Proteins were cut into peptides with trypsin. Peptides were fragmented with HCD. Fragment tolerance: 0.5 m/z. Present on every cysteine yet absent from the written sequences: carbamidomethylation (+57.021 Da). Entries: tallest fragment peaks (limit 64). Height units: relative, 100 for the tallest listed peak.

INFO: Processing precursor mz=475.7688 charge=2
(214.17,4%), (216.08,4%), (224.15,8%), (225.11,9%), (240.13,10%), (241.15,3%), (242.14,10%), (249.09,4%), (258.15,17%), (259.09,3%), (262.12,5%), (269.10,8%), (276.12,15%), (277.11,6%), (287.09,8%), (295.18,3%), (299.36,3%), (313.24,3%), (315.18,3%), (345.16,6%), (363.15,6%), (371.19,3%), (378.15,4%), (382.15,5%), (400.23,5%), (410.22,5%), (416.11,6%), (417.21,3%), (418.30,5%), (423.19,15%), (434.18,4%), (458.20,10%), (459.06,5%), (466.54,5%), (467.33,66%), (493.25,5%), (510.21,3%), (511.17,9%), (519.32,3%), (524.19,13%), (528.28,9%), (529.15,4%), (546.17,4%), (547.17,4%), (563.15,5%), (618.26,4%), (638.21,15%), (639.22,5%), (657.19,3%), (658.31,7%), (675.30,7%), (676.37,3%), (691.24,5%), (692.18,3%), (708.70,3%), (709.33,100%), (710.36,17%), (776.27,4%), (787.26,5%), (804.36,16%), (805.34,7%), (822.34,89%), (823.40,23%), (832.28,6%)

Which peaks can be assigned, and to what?
214.17 -> a2 | 224.15 -> b2-H2O | 225.11 -> b2-NH3 | 242.14 -> b2 | 258.15 -> y2-H2O | 276.12 -> y2 | 295.18 -> b3-H2O | 313.24 -> b3 | 410.22 -> b4-NH3 | 423.19 -> y3 | 510.21 -> b5-H2O | 511.17 -> b5-NH3 | 524.19 -> y4 | 528.28 -> b5 | 638.21 -> y5 | 639.22 -> y5 iso1 | 658.31 -> b6-NH3 | 675.30 -> b6 | 676.37 -> b6 iso1 | 691.24 -> y6-H2O | 709.33 -> y6 | 710.36 -> y6 iso1 | 787.26 -> b7-NH3 | 804.36 -> b7 | 822.34 -> y7 | 823.40 -> y7 iso1

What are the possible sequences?
KLANTFEK
Chance of being right: 99%

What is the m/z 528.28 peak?
m/z 528.28 is assigned as b5, that is, the first 5 residues (KLANT), charge 1+.

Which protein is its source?
Oligopeptide transport ATP-binding protein OppD (oppD, P24136), residues 343 to 350.